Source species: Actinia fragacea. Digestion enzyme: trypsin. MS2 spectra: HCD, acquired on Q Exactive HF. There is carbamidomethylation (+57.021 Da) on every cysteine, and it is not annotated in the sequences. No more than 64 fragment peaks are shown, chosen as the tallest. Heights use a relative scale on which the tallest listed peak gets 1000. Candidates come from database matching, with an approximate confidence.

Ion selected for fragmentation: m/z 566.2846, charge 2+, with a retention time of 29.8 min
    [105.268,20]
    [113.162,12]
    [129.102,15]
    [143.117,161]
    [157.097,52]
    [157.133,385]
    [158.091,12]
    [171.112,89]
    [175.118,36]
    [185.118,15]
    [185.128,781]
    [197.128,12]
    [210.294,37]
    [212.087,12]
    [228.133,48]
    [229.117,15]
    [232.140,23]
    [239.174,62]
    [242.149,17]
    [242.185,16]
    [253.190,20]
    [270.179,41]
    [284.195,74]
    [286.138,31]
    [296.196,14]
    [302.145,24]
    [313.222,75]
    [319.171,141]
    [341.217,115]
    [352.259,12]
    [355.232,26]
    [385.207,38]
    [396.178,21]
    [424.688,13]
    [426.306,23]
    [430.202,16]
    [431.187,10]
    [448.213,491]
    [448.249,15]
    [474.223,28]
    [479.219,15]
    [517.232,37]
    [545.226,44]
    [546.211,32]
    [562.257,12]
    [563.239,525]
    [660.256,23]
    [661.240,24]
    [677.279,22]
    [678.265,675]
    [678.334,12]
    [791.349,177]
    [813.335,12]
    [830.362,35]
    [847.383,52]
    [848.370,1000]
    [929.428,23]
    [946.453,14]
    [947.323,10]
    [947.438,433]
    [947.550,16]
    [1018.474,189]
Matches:
  IAVGIDN(deam)ESGR (confident)
Modified residues: deamidation on N7
Formula: C46H78N14O19
Calculated mass: 1130.5568 Da
Share of listed intensity explained: 92%
Bond coverage: 10 of 10
Measured neutral mass: 1130.555 Da
Residues the ladder does not order: none
Matched peaks:
    [105.268,20] <n/a>
    [113.162,12] <n/a>
    [129.102,15] <internal VG-CO>
    [143.117,161] <internal AV-CO>
    [157.097,52] <internal VG>
    [157.133,385] <a2>
    [158.091,12] <y1-NH3>
    [171.112,89] <internal AV>
    [175.118,36] <y1>
    [185.118,15] <n/a>
    [185.128,781] <b2>
    [197.128,12] <n/a>
    [210.294,37] <n/a>
    [212.087,12] <n/a>
    [228.133,48] <internal AVG>
    [229.117,15] <internal ID>
    [232.140,23] <y2>
    [239.174,62] <n/a>
    [242.149,17] <n/a>
    [242.185,16] <n/a>
    [253.190,20] <n/a>
    [270.179,41] <internal VGI>
    [284.195,74] <b3>
    [286.138,31] <internal GID>
    [296.196,14] <n/a>
    [302.145,24] <y3-NH3>
    [313.222,75] <a4>
    [319.171,141] <y3>
    [341.217,115] <b4>
    [352.259,12] <n/a>
    [355.232,26] <n/a>
    [385.207,38] <internal VGID>
    [396.178,21] <y7++>
    [424.688,13] <y8++>
    [426.306,23] <n/a>
    [430.202,16] <y4-H2O>
    [431.187,10] <y4-NH3>
    [448.213,491] <y4>
    [448.249,15] <n/a>
    [474.223,28] <y9++>
    [479.219,15] <n/a>
    [517.232,37] <n/a>
    [545.226,44] <y5-H2O>
    [546.211,32] <y5-NH3>
    [562.257,12] <n/a>
    [563.239,525] <y5>
    [660.256,23] <y6-H2O>
    [661.240,24] <y6-NH3>
    [677.279,22] <n/a>
    [678.265,675] <y6>
    [678.334,12] <n/a>
    [791.349,177] <y7>
    [813.335,12] <n/a>
    [830.362,35] <y8-H2O>
    [847.383,52] <n/a>
    [848.370,1000] <y8>
    [929.428,23] <y9-H2O>
    [946.453,14] <n/a>
    [947.323,10] <n/a>
    [947.438,433] <y9>
    [947.550,16] <n/a>
    [1018.474,189] <y10>